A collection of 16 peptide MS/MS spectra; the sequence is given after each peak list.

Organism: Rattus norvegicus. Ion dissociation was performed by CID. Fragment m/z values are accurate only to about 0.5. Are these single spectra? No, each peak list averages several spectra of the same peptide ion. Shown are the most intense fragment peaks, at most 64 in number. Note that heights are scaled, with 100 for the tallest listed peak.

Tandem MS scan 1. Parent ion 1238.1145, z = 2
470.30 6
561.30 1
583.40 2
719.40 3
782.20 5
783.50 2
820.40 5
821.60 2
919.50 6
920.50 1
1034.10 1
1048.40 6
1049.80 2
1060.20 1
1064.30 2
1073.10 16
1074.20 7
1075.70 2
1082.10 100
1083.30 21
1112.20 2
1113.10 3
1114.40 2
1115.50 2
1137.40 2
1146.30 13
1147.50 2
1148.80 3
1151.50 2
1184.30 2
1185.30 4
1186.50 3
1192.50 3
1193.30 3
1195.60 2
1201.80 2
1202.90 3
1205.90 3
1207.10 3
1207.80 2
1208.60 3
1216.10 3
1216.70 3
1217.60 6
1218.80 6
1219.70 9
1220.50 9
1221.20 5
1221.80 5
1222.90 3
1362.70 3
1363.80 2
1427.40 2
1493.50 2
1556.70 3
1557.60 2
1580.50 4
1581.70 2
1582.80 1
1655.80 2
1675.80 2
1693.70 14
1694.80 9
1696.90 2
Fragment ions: 561.30 -> y5 | 719.40 -> y7 | 820.40 -> y8 | 919.50 -> y9 | 1048.40 -> y10 | 1362.70 -> y13 | 1493.50 -> y14 | 1580.50 -> y15 | 1693.70 -> y16 | 1082.10 -> y20++ | 1146.30 -> y21++ | 782.20 -> b7 | 1556.70 -> b14 | 1655.80 -> b15 | 1216.70 -> y12-H2O | 1217.60 -> y12-NH3 | 1073.10 -> b20++ or y20-H2O++ | 821.60 -> y8 M+1 | 920.50 -> y9 M+1 | 1363.80 -> y13 M+1 | 1557.60 -> b14 M+1 | 1581.70 -> y15 M+1 | 1694.80 -> y16 M+1
Call: ALKPPC(+57.02)DLSMQSVEVTGTTEGVR, probability 99%
Backbone bonds with an ion: 11 of 22; Protein match: Long-chain-fatty-acid--CoA ligase 1 (Acsl1, P18163)

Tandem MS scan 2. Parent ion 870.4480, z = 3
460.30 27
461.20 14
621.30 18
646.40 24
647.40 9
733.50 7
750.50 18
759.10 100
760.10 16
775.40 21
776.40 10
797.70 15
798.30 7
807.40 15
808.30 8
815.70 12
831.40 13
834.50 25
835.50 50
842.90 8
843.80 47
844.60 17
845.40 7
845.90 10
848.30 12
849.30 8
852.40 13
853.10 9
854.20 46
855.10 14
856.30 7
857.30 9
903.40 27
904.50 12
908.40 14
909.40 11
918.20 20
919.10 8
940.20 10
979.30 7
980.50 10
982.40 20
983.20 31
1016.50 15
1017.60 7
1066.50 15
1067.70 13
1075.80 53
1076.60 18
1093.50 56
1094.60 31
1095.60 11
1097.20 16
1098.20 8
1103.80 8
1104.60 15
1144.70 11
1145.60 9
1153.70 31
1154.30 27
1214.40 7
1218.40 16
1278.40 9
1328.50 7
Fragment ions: 460.30 -> y4 | 646.40 -> y5 | 775.40 -> y6 | 903.40 -> y7 | 1016.50 -> y8 | 759.10 -> y12++ | 815.70 -> y13++ | 980.50 -> b9 | 1093.50 -> b10 | 733.50 -> b13++ | 797.70 -> b14++ | 854.20 -> b15++ | 918.20 -> b16++ | 982.40 -> b17++ | 1075.80 -> b18++ | 1153.70 -> b20++ | 1218.40 -> b21++ | 831.40 -> b8-H2O | 1144.70 -> y9 or b20-H2O++ | 647.40 -> y5 M+1 | 776.40 -> y6 M+1 | 904.50 -> y7 M+1 | 1017.60 -> y8 M+1 | 1094.60 -> b10 M+1
Call: GIVQNLHSMLPFQQLQEWGVER, probability 99%
Backbone bonds with an ion: 10 of 21

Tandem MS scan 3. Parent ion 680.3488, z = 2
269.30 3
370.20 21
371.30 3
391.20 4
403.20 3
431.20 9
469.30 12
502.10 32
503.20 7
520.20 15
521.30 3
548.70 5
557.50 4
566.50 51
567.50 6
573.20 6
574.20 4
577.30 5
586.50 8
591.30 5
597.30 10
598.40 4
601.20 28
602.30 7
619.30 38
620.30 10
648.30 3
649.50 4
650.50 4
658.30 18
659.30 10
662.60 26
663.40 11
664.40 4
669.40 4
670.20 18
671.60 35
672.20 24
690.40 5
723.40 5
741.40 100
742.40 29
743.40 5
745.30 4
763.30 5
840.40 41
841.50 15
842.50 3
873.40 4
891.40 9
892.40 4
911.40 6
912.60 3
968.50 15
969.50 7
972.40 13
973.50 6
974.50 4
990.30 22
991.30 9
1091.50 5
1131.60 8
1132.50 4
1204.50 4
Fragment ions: 370.20 -> y3 | 469.30 -> y4 | 597.30 -> y5 | 741.40 -> y7 | 840.40 -> y8 | 911.40 -> y9 | 968.50 -> y10 | 1131.60 -> y11 | 566.50 -> y11++ | 520.20 -> b5 | 619.30 -> b6 | 763.30 -> b8 | 891.40 -> b9 | 1091.50 -> b11 | 1204.50 -> b12 | 723.40 -> y7-H2O | 431.20 -> b4-H2O | 502.10 -> b5-H2O | 601.20 -> b6-H2O | 658.30 -> b7-H2O | 745.30 -> b8-H2O | 873.40 -> b9-H2O | 972.40 -> b10-H2O | 591.30 -> a6 | 648.30 -> a7 | 671.60 -> precursor-H2O++ | 521.30 -> b5 M+1 | 598.40 -> y5 M+1 | 602.30 -> b6-H2O M+1 | 620.30 -> b6 M+1 | 659.30 -> b7-H2O M+1 | 742.40 -> y7 M+1 | 841.50 -> y8 M+1 | 892.40 -> b9 M+1 | 912.60 -> y9 M+1 | 969.50 -> y10 M+1 | 1132.50 -> y11 M+1
Call: EVYGAVGSQVTLH, probability 99%
Backbone bonds with an ion: 10 of 12; Protein match: Myelin protein P0 (Mpz, P06907)

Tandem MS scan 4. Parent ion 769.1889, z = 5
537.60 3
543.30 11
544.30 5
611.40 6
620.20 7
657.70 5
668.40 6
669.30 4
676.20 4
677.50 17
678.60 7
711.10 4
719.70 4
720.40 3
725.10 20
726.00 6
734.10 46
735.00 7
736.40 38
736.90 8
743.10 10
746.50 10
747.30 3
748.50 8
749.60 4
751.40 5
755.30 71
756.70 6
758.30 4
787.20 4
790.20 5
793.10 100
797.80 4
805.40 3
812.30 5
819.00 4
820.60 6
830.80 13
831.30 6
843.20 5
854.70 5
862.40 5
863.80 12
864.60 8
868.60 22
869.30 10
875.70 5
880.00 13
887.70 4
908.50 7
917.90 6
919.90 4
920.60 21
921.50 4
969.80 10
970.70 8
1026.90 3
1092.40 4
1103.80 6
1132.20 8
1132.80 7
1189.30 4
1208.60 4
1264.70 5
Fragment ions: 863.80 -> y14++ | 1103.80 -> y19++ | 736.40 -> y19+++ | 1132.20 -> y20++ | 755.30 -> y20+++ | 793.10 -> y21+++ | 830.80 -> y22+++ | 868.60 -> y23+++ | 805.40 -> b7 | 1092.40 -> b10 | 677.50 -> b12++ | 734.10 -> b13++ | 746.50 -> y6-NH3 | 920.60 -> y15++ or b8
Call: DPNPMHIDATFNIIGPGLVLSNPDRPC(+57.02)HQIDLFK, probability 90%
Backbone bonds with an ion: 8 of 33; Protein match: Glycine amidinotransferase, mitochondrial (Gatm, P50442)

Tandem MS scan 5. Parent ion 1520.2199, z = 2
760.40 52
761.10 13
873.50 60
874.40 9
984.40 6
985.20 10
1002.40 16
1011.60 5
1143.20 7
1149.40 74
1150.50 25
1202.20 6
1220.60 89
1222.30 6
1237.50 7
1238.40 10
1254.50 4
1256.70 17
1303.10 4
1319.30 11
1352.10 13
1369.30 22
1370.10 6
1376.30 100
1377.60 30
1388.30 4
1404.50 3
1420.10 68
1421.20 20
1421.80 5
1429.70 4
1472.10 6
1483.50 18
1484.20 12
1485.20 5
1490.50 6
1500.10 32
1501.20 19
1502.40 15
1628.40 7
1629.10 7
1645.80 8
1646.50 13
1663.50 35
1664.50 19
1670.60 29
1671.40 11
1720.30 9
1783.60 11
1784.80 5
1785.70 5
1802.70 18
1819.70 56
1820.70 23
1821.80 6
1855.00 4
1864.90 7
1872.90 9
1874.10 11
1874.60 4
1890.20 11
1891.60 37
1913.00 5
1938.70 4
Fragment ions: 760.40 -> y7 | 873.50 -> y8 | 1002.40 -> y9 | 1149.40 -> y10 | 1220.60 -> y11 | 1319.30 -> y12 | 1376.30 -> y13 | 1670.60 -> y15 | 1783.60 -> y16 | 1913.00 -> y17 | 1256.70 -> b11 | 1369.30 -> b12 | 1663.50 -> b14 | 1819.70 -> b16 | 984.40 -> y9-H2O | 1238.40 -> b11-H2O | 1483.50 -> b13-NH3 | 1645.80 -> b14-H2O | 1646.50 -> b14-NH3 | 1802.70 -> b16-NH3 | 1872.90 -> b17-H2O | 985.20 -> a9 or y9-NH3 | 874.40 -> y8 M+1 | 1150.50 -> y10 M+1 | 1664.50 -> b14 M+1 | 1671.40 -> y15 M+1 | 1820.70 -> b16 M+1 | 1874.10 -> b17-H2O M+1
Call: DDNPVVMLENELMYGVAFELPTEAQSK, probability 90%
Backbone bonds with an ion: 10 of 26; Protein match: Pyruvate dehydrogenase E1 component subunit beta, mitochondrial (Pdhb, P49432)

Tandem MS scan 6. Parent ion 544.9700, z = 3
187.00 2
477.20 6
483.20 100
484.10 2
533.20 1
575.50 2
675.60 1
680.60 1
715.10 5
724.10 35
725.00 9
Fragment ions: 724.10 -> y14++ | 483.20 -> y14+++ | 187.00 -> b2 | 715.10 -> y14-H2O++
Call: ADPTVQLAPSPPKSPK, probability 90%
Backbone bonds with an ion: 1 of 15; Protein match: Protein piccolo (Pclo, Q9JKS6)

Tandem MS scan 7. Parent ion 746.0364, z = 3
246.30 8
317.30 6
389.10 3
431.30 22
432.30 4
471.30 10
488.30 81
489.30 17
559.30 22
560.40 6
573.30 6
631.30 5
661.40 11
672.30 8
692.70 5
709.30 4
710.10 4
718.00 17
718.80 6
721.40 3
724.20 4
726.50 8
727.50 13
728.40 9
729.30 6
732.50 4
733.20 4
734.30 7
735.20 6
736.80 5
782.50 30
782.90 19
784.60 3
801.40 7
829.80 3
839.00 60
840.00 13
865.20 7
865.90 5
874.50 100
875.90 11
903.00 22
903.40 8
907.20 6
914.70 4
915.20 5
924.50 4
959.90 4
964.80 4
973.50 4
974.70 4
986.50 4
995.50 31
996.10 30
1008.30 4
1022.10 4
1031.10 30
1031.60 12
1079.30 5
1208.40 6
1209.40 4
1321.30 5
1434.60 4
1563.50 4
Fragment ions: 661.40 -> y12++ | 839.00 -> y15++ | 874.50 -> y16++ | 431.30 -> b4 | 488.30 -> b5 | 559.30 -> b6 | 986.50 -> b10 | 1031.60 -> b20++ | 672.30 -> b13-H2O++ or b13-NH3++ | 432.30 -> b4 M+1 | 489.30 -> b5 M+1 | 560.40 -> b6 M+1
Call: DDLSGADIKAIC(+57.02)TEAGLM(+15.99)ALR, probability 85%
Backbone bonds with an ion: 6 of 20; Protein match: 26S proteasome regulatory subunit 4 (Psmc1, P62193)

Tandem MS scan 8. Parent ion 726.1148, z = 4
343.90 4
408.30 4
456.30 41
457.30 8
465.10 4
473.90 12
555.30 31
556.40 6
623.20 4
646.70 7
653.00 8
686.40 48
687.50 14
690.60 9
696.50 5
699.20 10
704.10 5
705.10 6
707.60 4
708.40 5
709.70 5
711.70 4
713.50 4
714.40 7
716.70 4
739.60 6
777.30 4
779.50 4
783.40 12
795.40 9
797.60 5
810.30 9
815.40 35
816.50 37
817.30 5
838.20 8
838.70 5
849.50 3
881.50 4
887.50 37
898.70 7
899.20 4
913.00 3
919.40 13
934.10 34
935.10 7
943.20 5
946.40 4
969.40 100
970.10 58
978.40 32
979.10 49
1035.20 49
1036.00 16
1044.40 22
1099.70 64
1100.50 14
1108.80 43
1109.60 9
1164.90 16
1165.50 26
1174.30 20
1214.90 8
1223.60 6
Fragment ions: 456.30 -> y4 | 555.30 -> y5 | 686.40 -> y6 | 343.90 -> y6++ | 815.40 -> y7 | 408.30 -> y7++ | 946.40 -> y8 | 473.90 -> y8++ | 795.40 -> y21+++ | 887.50 -> y23+++ | 943.20 -> b16++ | 978.40 -> b17++ | 653.00 -> b17+++ | 1044.40 -> b18++ | 1108.80 -> b19++ | 1174.30 -> b20++ | 1223.60 -> b21++ | 934.10 -> b16-H2O++ | 969.40 -> b17-H2O++ | 1099.70 -> b19-H2O++ | 1164.90 -> b20-H2O++ | 1214.90 -> b21-H2O++ or b21-NH3++ | 457.30 -> y4 M+1 | 556.40 -> y5 M+1 | 687.50 -> y6 M+1
Call: ELFESDLDRITEHVEAAMEMVPVLK, probability 99%
Backbone bonds with an ion: 8 of 24; Protein match: Dimethylglycine dehydrogenase, mitochondrial (Dmgdh, Q63342)

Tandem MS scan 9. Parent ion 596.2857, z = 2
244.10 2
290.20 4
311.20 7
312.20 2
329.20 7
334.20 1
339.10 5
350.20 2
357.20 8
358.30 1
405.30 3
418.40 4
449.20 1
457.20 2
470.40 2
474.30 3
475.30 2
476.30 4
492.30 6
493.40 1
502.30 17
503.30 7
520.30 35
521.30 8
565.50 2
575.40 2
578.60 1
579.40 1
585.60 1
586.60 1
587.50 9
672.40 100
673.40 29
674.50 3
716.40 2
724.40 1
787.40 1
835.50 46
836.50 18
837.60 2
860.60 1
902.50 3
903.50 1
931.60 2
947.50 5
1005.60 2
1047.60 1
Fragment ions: 290.20 -> y2 | 405.30 -> y3 | 476.30 -> y4 | 672.40 -> y6 | 835.50 -> y7 | 418.40 -> y7++ | 244.10 -> b3 | 357.20 -> b4 | 520.30 -> b5 | 716.40 -> b7 | 902.50 -> b9 | 931.60 -> y8-NH3 | 339.10 -> b4-H2O | 502.30 -> b5-H2O | 329.20 -> a4 | 492.30 -> a5 | 587.50 -> precursor-H2O++ | 358.30 -> b4 M+1 | 521.30 -> b5 M+1 | 673.40 -> y6 M+1 | 836.50 -> y7 M+1 | 903.50 -> b9 M+1
Call: ADGLYPVADDR, probability 99%
Backbone bonds with an ion: 6 of 10; Protein match: Acidic mammalian chitinase (Chia, Q6RY07)

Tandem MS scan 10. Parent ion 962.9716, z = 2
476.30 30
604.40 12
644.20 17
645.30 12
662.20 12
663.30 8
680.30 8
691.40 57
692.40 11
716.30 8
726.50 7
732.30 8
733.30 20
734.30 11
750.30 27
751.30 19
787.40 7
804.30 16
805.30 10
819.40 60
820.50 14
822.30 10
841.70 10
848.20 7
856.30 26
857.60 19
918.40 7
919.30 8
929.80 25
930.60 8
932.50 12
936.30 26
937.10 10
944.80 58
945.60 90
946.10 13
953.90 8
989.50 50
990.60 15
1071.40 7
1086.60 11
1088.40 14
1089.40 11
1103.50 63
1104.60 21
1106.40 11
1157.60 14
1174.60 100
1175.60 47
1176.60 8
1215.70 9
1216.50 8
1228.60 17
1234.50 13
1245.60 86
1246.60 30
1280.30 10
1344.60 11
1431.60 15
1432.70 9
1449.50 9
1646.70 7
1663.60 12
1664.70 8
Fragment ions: 476.30 -> y4 | 604.40 -> y5 | 691.40 -> y6 | 819.40 -> y7 | 932.50 -> y8 | 989.50 -> y9 | 1103.50 -> y10 | 1174.60 -> y11 | 1245.60 -> y12 | 1344.60 -> y13 | 716.30 -> y14++ | 680.30 -> b6 | 751.30 -> b7 | 822.30 -> b8 | 936.30 -> b9 | 1106.40 -> b11 | 1234.50 -> b12 | 1449.50 -> b14 | 1157.60 -> y11-NH3 | 1228.60 -> y12-NH3 | 662.20 -> b6-H2O | 733.30 -> b7-H2O | 804.30 -> b8-H2O | 918.40 -> b9-H2O | 919.30 -> b9-NH3 | 1088.40 -> b11-H2O | 1646.70 -> b16-NH3 | 1431.60 -> b14-H2O or y14 | 953.90 -> precursor-H2O++ | 692.40 -> y6 M+1 | 820.50 -> y7 M+1 | 990.60 -> y9 M+1 | 1089.40 -> b11-H2O M+1 | 1104.60 -> y10 M+1 | 1175.60 -> y11 M+1 | 1246.60 -> y12 M+1
Call: ENYSSVAANGIQSQTLSR, probability 99%
Backbone bonds with an ion: 11 of 17

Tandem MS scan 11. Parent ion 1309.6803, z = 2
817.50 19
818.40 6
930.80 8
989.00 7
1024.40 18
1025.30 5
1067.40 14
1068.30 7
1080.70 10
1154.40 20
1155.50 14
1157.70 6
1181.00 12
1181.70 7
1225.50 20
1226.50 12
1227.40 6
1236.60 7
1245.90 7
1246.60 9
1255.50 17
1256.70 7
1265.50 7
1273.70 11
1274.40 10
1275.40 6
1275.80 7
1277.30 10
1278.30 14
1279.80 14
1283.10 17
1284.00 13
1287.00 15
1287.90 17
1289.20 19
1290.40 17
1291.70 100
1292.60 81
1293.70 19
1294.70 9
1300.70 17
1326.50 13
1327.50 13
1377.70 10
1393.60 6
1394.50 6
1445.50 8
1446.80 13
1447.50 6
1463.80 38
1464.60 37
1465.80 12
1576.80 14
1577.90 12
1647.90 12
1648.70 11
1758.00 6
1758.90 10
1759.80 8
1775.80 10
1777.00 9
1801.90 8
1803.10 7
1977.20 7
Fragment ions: 817.50 -> y7 | 1067.40 -> y9 | 1154.40 -> y10 | 1225.50 -> y11 | 1326.50 -> y12 | 1463.80 -> y13 | 1576.80 -> y14 | 1647.90 -> y15 | 1775.80 -> y16 | 1080.70 -> y20++ | 1393.60 -> b13 | 1801.90 -> b17 | 1445.50 -> y13-H2O | 1024.40 -> b10-H2O | 1447.50 -> b14-NH3 | 1300.70 -> precursor-H2O++ | 818.40 -> y7 M+1 | 1068.30 -> y9 M+1 | 1226.50 -> y11 M+1 | 1327.50 -> y12 M+1 | 1577.90 -> y14 M+1 | 1777.00 -> y16 M+1 | 1803.10 -> b17 M+1
Call: EETVLATVQALHTASHLSQQADLR, probability 99%
Backbone bonds with an ion: 10 of 23; Protein match: Dolichyl-diphosphooligosaccharide--protein glycosyltransferase subunit 2 (Rpn2, P25235)

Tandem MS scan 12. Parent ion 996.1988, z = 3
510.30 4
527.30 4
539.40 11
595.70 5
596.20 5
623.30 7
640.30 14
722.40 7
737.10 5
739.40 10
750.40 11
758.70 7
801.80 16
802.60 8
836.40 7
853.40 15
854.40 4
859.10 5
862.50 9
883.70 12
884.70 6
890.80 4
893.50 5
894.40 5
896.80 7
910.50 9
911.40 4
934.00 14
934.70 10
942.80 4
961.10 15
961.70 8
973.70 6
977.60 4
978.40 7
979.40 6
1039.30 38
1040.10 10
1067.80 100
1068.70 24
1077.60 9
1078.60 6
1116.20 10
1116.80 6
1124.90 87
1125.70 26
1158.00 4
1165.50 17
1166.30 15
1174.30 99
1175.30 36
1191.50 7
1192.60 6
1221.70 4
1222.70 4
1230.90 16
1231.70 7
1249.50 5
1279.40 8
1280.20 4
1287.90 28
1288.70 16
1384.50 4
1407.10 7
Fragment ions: 596.20 -> y5 | 750.40 -> y7 | 1077.60 -> y10 | 539.40 -> y10++ | 801.80 -> y15++ | 883.70 -> y16++ | 934.00 -> y17++ | 1039.30 -> y19++ | 1067.80 -> y20++ | 1124.90 -> y21++ | 1174.30 -> y22++ | 1230.90 -> y23++ | 1287.90 -> y24++ | 527.30 -> b5 | 640.30 -> b6 | 739.40 -> b7 | 853.40 -> b8 | 910.50 -> b9 | 1221.70 -> b12 | 510.30 -> b5-NH3 | 722.40 -> b7-NH3 | 836.40 -> b8-NH3 | 893.50 -> b9-NH3 | 854.40 -> b8 M+1 | 911.40 -> b9 M+1 | 1078.60 -> y10 M+1
Call: ADIINIVNGPITYSPDILPMVGPHQGVR, probability 99%
Backbone bonds with an ion: 12 of 27; Protein match: Dimethylglycine dehydrogenase, mitochondrial (Dmgdh, Q63342)

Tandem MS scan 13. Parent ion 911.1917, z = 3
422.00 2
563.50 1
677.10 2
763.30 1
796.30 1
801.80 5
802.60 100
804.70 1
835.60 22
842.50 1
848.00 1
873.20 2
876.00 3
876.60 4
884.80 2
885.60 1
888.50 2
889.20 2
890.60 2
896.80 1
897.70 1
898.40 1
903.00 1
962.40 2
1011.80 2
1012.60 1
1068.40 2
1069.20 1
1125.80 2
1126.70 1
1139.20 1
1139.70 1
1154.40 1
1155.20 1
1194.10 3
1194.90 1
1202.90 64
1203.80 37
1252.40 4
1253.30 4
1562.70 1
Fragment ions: 1011.80 -> y19++ | 1202.90 -> y23++ | 802.60 -> y23+++ | 1252.40 -> y24++ | 835.60 -> y24+++
Call: DIVPGDIVEVAVGDKVPADIRILSIK, probability 90%
Backbone bonds with an ion: 3 of 25; Protein match: Sarcoplasmic/endoplasmic reticulum calcium ATPase 1 (Atp2a1, Q64578)

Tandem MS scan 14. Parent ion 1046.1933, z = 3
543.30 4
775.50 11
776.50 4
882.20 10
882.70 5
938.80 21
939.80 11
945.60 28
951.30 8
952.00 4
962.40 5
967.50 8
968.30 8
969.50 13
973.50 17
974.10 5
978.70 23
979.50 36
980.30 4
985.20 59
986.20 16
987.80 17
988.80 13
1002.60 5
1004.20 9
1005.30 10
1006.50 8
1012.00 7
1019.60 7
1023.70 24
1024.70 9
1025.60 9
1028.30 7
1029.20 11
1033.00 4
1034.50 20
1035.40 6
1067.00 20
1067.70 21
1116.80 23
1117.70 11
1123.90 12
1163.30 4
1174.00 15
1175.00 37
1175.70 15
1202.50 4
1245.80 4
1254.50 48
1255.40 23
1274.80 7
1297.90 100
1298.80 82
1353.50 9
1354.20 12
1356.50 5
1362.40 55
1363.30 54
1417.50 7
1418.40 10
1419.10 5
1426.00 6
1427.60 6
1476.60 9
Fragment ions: 775.50 -> y6 | 1202.50 -> y10 | 882.20 -> y15++ | 938.80 -> y16++ | 1023.70 -> y18++ | 1067.00 -> y19++ | 1116.80 -> y20++ | 1174.00 -> y21++ | 1254.50 -> y22++ | 1297.90 -> y23++ | 1362.40 -> y24++ | 951.30 -> y25+++ | 1476.60 -> y26++ | 985.20 -> y26+++ | 543.30 -> b5 | 968.30 -> b18++ | 1123.90 -> b21++ | 776.50 -> y6 M+1
Call: ALTQESC(+57.02)DVSAVLTQAMEALQDRPVLYK, probability 99%
Backbone bonds with an ion: 14 of 27; Protein match: Conserved oligomeric Golgi complex subunit 6 (Cog6, Q68FP9)

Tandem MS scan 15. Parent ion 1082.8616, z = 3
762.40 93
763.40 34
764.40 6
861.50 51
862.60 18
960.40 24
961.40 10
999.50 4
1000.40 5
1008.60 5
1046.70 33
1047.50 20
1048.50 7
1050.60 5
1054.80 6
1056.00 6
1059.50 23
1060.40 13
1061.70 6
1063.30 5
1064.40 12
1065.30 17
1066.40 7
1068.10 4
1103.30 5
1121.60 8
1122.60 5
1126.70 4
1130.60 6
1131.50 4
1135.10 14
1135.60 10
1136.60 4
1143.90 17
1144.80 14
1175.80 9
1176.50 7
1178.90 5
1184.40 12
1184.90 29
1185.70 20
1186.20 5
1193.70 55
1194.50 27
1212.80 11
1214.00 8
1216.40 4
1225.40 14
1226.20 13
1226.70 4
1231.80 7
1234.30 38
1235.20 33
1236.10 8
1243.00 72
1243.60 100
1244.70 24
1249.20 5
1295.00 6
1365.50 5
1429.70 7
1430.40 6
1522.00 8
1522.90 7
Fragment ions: 762.40 -> y7 | 861.50 -> y8 | 960.40 -> y9 | 1059.50 -> y10 | 1130.60 -> y11 | 1121.60 -> b11 | 1143.90 -> b22++ | 1193.70 -> b23++ | 1243.00 -> b24++ | 1135.10 -> b22-H2O++ | 1234.30 -> b24-H2O++ | 763.40 -> y7 M+1 | 862.60 -> y8 M+1 | 961.40 -> y9 M+1 | 1060.40 -> y10 M+1 | 1122.60 -> b11 M+1 | 1131.50 -> y11 M+1
Call: EAAHAVTEQAIQYGTEDNSTAVVVPFGAWGK, probability 90%
Backbone bonds with an ion: 6 of 30; Protein match: Protein phosphatase Mn(2+)-dependent 1K (Ppm1k, A6K136)

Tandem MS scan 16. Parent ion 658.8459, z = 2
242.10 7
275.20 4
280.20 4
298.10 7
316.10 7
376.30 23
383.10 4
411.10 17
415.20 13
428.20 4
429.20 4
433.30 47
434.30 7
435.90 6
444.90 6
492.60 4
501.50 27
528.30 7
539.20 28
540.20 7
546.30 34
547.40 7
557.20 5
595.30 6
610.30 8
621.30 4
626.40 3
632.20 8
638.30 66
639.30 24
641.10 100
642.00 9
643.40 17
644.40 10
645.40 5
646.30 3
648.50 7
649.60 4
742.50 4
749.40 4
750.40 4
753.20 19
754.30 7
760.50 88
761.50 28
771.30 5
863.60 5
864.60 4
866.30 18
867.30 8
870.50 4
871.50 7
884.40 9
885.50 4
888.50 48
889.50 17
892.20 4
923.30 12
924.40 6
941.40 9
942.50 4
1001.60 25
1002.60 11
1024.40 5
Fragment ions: 275.20 -> y2 | 376.30 -> y3 | 433.30 -> y4 | 546.30 -> y5 | 760.50 -> y7 | 888.50 -> y8 | 1001.60 -> y9 | 501.50 -> y9++ | 316.10 -> b2 | 429.20 -> b3 | 557.20 -> b4 | 771.30 -> b6 | 884.40 -> b7 | 941.40 -> b8 | 415.20 -> y4-H2O | 528.30 -> y5-H2O | 643.40 -> y6-H2O | 742.50 -> y7-H2O | 870.50 -> y8-H2O | 871.50 -> y8-NH3 | 298.10 -> b2-H2O | 411.10 -> b3-H2O | 539.20 -> b4-H2O | 638.30 -> b5-H2O | 753.20 -> b6-H2O | 866.30 -> b7-H2O | 923.30 -> b8-H2O | 1024.40 -> b9-H2O | 434.30 -> y4 M+1 | 547.40 -> y5 M+1 | 761.50 -> y7 M+1 | 867.30 -> b7-H2O M+1 | 885.50 -> b7 M+1 | 889.50 -> y8 M+1 | 942.50 -> b8 M+1 | 1002.60 -> y9 M+1
Call: EWLQVDLGTQK, probability 99%
Backbone bonds with an ion: 7 of 10; Protein match: Lactadherin (Mfge8, P70490)